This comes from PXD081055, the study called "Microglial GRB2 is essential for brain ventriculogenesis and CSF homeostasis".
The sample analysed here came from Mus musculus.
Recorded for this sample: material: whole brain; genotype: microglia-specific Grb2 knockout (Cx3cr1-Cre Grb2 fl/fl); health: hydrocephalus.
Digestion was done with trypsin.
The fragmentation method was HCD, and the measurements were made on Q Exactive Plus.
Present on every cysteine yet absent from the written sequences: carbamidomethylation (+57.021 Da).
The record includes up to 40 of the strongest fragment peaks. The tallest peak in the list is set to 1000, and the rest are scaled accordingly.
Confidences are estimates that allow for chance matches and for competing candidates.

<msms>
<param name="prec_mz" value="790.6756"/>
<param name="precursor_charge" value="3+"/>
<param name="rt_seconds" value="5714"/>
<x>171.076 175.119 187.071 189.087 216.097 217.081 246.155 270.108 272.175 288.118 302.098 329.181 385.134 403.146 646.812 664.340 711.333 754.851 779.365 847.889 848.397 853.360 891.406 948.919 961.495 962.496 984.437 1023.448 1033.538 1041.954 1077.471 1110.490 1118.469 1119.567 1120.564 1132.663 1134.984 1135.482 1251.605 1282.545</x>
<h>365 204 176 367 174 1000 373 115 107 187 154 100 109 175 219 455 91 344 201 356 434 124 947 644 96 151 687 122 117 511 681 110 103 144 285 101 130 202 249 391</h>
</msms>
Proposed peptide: TDADADSWSEIREDDAAFEAR
How sure: 0.99
Modified residues: none; Molecular formula: C98H144N28O41; Calculated monoisotopic mass: 2369.0044 Da; Precursor mass error: +0.3 ppm; Matched intensity: 76%; Cleavages seen: 14 of 20; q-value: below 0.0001; From protein: Ankyrin-2 (Ank2, Q8C8R3); Protein positions: 2995-3015
Matched peaks:
175.119	y1
187.071	internal-DA
189.087	a2
217.081	b2
246.155	y2
270.108	b3-H2O
288.118	b3
302.098	internal-DAD
385.134	b4-H2O
403.146	b4
646.812	y11²⁺
664.340	y6
711.333	y12²⁺
754.851	y13²⁺
779.365	y7
847.889	y14²⁺
848.397	y14²⁺ 13C
891.406	y15²⁺
948.919	y16²⁺
984.437	y17²⁺
1041.954	y18²⁺
1077.471	y19²⁺
1134.984	y20²⁺
1135.482	y20²⁺ 13C